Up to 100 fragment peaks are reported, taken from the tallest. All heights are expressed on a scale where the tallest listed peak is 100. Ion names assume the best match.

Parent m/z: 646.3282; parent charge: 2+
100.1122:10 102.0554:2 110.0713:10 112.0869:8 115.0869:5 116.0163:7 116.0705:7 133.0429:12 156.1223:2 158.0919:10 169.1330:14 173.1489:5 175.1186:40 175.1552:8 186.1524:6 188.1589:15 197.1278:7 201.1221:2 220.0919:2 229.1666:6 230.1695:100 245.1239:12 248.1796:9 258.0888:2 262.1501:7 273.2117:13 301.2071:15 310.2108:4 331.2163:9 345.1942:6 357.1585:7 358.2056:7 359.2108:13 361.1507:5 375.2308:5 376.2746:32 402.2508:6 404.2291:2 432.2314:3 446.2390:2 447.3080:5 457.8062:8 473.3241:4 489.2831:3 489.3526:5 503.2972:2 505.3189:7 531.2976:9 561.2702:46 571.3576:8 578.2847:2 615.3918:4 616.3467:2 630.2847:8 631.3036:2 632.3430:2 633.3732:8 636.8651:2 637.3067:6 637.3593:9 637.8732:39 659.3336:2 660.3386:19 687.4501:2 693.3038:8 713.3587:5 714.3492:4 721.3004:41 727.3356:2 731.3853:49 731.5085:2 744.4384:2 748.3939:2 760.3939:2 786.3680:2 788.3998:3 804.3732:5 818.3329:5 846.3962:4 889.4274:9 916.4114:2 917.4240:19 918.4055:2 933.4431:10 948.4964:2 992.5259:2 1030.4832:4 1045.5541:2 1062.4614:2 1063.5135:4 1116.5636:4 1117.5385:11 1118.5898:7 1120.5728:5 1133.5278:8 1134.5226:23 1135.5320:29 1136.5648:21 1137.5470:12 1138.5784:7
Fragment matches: 102.0554 (E immonium) | 112.0869 (R-NH3 immonium) | 133.0429 (C(cam) immonium) | 158.0919 (y1-NH3) | 175.1186 (y1) | 230.1695 (tag ion) | 245.1239 (y2-NH3) | 262.1501 (y2) | 310.2108 (internal-PVL) | 331.2163 (a1) | 357.1585 (internal-C(cam)PV) | 358.2056 (y3-NH3) | 359.2108 (b1) | 375.2308 (y3) | 446.2390 (b2) | 561.2702 (b3) | 571.3576 (y5) | 693.3038 (a4) | 721.3004 (b4) | 731.3853 (y6) | 889.4274 (a6) | 916.4114 (y8-NH3) | 917.4240 (b6) | 933.4431 (y8) | 1117.5385 (b8)
Match: (tmt)-ESDC(cam)PVLSR
Confidence: 0.99
Elemental formula: C50[13C]4H91N14[15N]O19S; Theoretical neutral mass: 1290.6441 Da; Intensity explained: 46%; Cleavages seen: 7 of 8; Source protein: Histidine-rich glycoprotein (HRG, A0ABI7ZG80); Location: 92-100; Species: Felis catus; Order not shown by the fragments: P5-V6

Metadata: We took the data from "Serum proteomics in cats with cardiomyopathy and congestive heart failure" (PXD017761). The specimen is from Felis catus. Sample conditions: material: serum. The proteins had been digested by trypsin. Instrument for these spectra: Q Exactive.